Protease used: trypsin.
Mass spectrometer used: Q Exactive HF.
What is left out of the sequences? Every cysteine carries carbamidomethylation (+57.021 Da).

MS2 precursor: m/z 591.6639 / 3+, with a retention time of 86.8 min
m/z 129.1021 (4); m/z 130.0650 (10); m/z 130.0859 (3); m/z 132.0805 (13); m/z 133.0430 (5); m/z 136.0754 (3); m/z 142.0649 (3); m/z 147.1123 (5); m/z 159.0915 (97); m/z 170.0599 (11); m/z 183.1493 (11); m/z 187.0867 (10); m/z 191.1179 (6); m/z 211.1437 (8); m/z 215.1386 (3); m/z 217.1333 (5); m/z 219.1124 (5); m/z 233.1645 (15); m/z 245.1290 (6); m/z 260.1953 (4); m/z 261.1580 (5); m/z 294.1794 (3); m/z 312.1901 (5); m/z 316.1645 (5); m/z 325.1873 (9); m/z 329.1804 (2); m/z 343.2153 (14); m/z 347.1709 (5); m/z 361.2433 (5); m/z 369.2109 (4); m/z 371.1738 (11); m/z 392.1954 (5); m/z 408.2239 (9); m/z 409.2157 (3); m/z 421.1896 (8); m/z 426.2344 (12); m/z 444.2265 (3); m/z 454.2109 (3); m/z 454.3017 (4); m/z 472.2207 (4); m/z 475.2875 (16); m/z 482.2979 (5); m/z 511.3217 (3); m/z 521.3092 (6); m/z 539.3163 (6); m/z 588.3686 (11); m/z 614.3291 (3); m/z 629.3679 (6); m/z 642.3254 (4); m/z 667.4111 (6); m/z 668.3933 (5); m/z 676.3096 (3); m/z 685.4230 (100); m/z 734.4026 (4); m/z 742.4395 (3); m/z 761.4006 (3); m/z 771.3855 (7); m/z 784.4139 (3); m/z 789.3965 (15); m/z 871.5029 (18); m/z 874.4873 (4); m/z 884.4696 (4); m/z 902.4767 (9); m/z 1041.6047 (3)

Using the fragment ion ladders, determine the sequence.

Precursor m/z = 591.6639, charge = 3+, neutral mass = 1771.970 Da.

y ions, from the C-terminus, starting at water plus a proton (19.018):
y1 147.1123: +128.0945 = K
y2 260.1953: +113.0830 = L/I
y3 361.2433: +101.0480 = T
y4 475.2875: +114.0442 = N
y5 588.3686: +113.0811 = L/I
y6 685.4230: +97.0544 = P
y7 871.5029: +186.0799 = W
y9 1041.6047: +170.1018 = a gap (could be A + V, or G + L/I, in either order)
Interval from the last y ion to the full peptide (MH+): 731.37 = a gap (residues unknown)

b series, N-terminal residue first, counted from a proton (1.007):
b2 261.1580: +260.1507 = a gap (could be F + L/I, in either order)
b3 421.1896: +160.0316 = C(+57.02)
b ion 789.3965: +368.2069 = a gap (residues unknown)
b ion 902.4767: +113.0802 = L/I

b 421.1896 plus y 1041.6047 differs from the neutral mass plus two protons by 311.19 = a gap (residues unknown)
b 789.3965 plus y 1041.6047 differs from the neutral mass plus two protons by 57.02 = G

Combined: {260.1507}C{311.19}GLWPLNTLK. These steps give only the mass of each gap. Each L may be isoleucine.

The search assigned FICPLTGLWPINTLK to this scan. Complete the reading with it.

260.1507: FI, 260.152 by calculation
311.19: PLT, 311.185 by calculation
Peptide mass: 1771.969 Da (calculated).

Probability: 99%
Annotated peaks: 129.10 (y1-H2O); 130.09 (y1-NH3); 133.04 (immonium C(cam)); 147.11 (y1); 159.09 (immonium W); 183.15 (int. PL-CO); 211.14 (int. PL); 215.14 (int. LT); 233.16 (a2); 260.20 (y2); 261.16 (b2); 294.18 (int. PLT-H2O); 312.19 (int. PLT); 325.19 (int. PIN); 329.18 (int. INT); 343.22 (y6(2+)); 361.24 (y3); 369.21 (int. PLTG); 371.17 (int. ICP); 421.19 (b3); 426.23 (int. PINT); 472.22 (int. CPLT); 475.29 (y4); 482.30 (int. PLTGL); 521.31 (y9(2+)); 539.32 (int. PINTL); 588.37 (y5); 667.41 (y6-H2O); 668.39 (y6-NH3); 685.42 (y6); 761.40 (a7); 771.39 (b7-H2O); 789.40 (b7); 871.50 (y7); 874.49 (a8); 884.47 (b8-H2O); 902.48 (b8); 1041.60 (y9)